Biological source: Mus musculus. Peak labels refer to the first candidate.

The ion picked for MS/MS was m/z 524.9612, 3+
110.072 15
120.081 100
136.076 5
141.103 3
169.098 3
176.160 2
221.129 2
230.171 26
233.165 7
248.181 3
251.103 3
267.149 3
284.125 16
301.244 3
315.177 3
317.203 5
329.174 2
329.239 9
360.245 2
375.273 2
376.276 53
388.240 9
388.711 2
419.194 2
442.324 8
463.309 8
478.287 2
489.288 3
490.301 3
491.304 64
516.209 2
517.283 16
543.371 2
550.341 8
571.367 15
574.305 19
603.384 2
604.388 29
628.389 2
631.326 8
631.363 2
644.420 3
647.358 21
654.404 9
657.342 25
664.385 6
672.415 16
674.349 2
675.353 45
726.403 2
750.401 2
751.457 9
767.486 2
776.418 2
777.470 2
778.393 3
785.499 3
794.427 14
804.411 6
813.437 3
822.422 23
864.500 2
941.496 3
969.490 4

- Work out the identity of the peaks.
  376.276 = y1 +K[TMT6plex], 491.304 = y2 +N[Deamidated], 604.388 = y3 +I, 751.457 = y4 +F, 317.203 = b1 +[TMT6plex]-S, 388.240 = b2 +A, 517.283 = b3 +E, 574.305 = b4 +G, 675.353 = b5 +T, 822.422 = b6 +F, 969.490 = b7 +F, 657.342 = b5-H2O, 804.411 = b6-H2O, 360.245 = a2, 489.288 = a3, 647.358 = a5, 794.427 = a6, 941.496 = a7, 120.081 = immonium F, 230.171 = whole tag

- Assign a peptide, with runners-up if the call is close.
  [TMT6plex]-SAEGTFFIN[Deamidated]K[TMT6plex]
Est. probability: 99%